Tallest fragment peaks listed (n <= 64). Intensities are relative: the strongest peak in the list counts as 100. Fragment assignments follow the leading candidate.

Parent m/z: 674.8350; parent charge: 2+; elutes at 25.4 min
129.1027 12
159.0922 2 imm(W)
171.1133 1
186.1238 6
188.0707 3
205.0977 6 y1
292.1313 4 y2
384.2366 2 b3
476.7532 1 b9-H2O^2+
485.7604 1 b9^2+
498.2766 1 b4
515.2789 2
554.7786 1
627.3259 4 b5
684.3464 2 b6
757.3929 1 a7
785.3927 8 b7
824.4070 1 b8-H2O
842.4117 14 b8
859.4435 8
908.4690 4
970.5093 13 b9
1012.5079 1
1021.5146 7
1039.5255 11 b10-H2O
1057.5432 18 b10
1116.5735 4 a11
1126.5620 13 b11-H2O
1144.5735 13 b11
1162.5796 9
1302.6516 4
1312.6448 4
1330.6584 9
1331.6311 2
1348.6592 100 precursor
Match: RVQNEGTGKSSW
Match confidence: 0.99
Elemental formula: C56H89N19O20
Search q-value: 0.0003
Neutral mass: 1347.655 Da

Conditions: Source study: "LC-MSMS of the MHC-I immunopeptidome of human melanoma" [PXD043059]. Organism of origin: Homo sapiens. These are peptides measured without any protease digest. The instrument in this experiment was orbitrap.